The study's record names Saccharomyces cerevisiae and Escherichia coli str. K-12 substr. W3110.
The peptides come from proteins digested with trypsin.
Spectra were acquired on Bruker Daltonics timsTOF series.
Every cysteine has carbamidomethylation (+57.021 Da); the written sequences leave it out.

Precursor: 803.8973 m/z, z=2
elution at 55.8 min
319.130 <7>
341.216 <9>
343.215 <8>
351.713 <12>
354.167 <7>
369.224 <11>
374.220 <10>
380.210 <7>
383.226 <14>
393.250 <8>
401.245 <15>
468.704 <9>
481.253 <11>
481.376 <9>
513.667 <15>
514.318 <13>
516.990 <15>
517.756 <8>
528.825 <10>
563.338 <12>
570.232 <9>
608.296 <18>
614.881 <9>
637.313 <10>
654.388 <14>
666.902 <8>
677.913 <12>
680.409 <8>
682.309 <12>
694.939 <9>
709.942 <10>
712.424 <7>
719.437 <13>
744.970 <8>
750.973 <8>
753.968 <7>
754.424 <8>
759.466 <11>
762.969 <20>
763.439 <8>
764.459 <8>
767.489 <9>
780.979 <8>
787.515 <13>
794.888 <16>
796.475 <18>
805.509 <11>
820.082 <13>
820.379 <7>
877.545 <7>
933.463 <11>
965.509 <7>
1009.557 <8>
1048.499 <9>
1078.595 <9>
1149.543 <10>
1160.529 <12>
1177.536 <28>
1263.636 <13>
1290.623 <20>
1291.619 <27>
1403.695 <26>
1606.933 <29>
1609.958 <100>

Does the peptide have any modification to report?
Yes, list cyclisation to pyroglutamate on the N-terminus.

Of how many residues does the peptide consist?
14 residues long.

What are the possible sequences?
  [Gln->pyro-Glu]-QISEELHLDEILNA - high, 99%

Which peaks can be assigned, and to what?
mz,ion
570.232,b5
820.379,b7
933.463,b8
1048.499,b9
1177.536,b10
1290.623,b11
1403.695,b12
1160.529,b10-NH3
637.313,b11-NH3^2+
1149.543,a10
794.888,precursor-H2O^2+
1291.619,b11 iso1

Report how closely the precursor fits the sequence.
Theoretical m/z = 803.9016, thus error = -5.3 ppm.

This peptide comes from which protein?
Flavodoxin 1 (fldA, P61951, Escherichia coli), residues 163 to 176.

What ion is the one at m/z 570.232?
Assignment for m/z 570.232: b5, i.e. the first 5 residues (QISEE), charge 1+.